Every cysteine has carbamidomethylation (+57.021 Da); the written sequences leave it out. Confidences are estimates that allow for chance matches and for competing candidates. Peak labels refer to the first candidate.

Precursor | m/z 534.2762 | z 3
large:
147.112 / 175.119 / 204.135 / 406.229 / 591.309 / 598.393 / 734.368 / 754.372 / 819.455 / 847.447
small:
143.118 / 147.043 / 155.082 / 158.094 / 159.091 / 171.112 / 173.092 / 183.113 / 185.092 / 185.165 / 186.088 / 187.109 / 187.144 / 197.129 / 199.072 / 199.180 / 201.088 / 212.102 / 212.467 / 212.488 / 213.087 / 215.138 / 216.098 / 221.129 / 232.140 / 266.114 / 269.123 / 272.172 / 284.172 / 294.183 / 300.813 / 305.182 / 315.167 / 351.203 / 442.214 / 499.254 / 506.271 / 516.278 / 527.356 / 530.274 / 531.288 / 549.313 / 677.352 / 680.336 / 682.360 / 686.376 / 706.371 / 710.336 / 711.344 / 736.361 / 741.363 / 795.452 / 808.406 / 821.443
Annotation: 147.112 = y1 | 204.135 = y2 | 305.182 = y3 | 406.229 = y4 | 591.309 = y6 | 754.372 = y7 | 530.274 = b4 | 734.368 = b6 | 847.447 = b7 | 187.109 = y2-NH3 | 516.278 = y5-H2O | 736.361 = y7-H2O | 706.371 = a6 | 819.455 = a7 | 143.118 = internal GL-CO | 158.094 = internal GQ-CO | 171.112 = internal GL | 186.088 = internal GQ
Putative IDs:
1. LREMFGLYGQTTGK, 99%
Chemical formula: C71H113N19O21S
Calculated monoisotopic mass: 1599.8079 Da
Share of listed intensity explained: 51%
Bonds covered: 8 of 13
Source protein: Small COPII coat GTPase SAR1B (Sar1b, Q5HZY2)
Protein positions: 147-160
Organism: Rattus norvegicus
Measured neutral mass: 1599.807 Da
Order taken from the database: L1-M4, F5-G6, G9-Q10

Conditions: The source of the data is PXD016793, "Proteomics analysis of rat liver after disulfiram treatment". This one is from Rattus norvegicus. Sample details: strain: Sprague-Dawley; material: liver; treatment: none (standard diet alone); dose: 0 mg/kg body weight; medium: standard diet; time: 12 weeks. Protein cleavage by trypsin. Recorded with HCD fragmentation (instrument: Q Exactive).